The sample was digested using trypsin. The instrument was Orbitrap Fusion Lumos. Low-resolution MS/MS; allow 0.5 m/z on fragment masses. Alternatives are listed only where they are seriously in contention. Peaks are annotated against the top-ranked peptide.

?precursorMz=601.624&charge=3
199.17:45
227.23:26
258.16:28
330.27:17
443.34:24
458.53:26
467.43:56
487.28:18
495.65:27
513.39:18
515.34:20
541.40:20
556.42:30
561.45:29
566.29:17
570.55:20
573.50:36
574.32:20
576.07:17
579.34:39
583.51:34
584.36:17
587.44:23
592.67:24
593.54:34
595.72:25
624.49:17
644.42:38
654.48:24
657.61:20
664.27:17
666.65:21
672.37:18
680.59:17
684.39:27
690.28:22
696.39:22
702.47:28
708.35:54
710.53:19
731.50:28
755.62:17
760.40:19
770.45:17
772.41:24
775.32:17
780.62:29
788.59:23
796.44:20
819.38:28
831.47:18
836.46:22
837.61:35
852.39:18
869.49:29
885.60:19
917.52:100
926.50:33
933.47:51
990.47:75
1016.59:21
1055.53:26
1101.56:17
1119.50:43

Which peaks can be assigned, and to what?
{"579.34": "y4", "708.35": "y5", "836.46": "y6", "933.47": "y7", "467.43": "y7^2+", "990.47": "y8", "1119.50": "y9", "624.49": "y10^2+", "227.23": "b2", "443.34": "b4", "556.42": "b5", "684.39": "b6", "819.38": "y6-NH3", "1101.56": "y9-H2O", "199.17": "a2", "595.72": "precursor-H2O^3+"}

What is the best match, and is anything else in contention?
LISELQEGPQEM(ox)QER, 99%

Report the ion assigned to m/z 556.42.
The peak at m/z 556.42 belongs to b5, i.e. the first 5 residues (LISEL), charge 1+.

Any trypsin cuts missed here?
There are none.

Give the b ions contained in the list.
b2, b4, b5 and b6.

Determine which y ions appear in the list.
y4, y5, y6, y7, y8, y9 and y10.